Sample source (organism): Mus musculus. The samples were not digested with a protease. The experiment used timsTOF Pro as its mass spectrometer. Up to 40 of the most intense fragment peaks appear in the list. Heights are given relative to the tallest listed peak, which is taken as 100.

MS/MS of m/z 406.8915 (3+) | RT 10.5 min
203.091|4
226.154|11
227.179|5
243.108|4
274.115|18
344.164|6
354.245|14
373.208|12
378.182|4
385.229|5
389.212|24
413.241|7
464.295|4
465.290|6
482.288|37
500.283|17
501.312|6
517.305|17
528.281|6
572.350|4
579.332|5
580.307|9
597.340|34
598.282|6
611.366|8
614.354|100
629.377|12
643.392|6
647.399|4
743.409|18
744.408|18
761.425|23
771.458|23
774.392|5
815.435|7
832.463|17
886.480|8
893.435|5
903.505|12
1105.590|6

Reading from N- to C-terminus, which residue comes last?
Asparagine, i.e. N.

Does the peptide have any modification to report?
No modification to report.

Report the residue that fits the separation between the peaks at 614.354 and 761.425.
Subtraction gives 147.071, which matches the residue mass of phenylalanine (F) (147.068).

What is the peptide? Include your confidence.
LAMAAFPKKQN
Confidence: 99%

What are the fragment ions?
y3 = 389.21, y4 = 517.31, y5 = 614.35, y6 = 761.43, y7 = 832.46, y8 = 903.51, y10 = 1105.59, y2-H2O = 243.11, y4-NH3 = 500.28, y5-NH3 = 597.34, y6-NH3 = 744.41, y7-NH3 = 815.44, y8-NH3 = 886.48, int PK = 226.15, int PKK = 354.25, int FPKK = 501.31

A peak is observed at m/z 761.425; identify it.
You are looking at y6 at m/z 761.425, which corresponds to the last 6 residues (FPKKQN), charge 1+.

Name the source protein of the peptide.
Cytochrome c oxidase subunit 7A2, mitochondrial (Cox7a2, P48771), residues 73 to 83.

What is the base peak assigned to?
The peak at m/z 614.354 belongs to y5, i.e. the last 5 residues (PKKQN), charge 1+.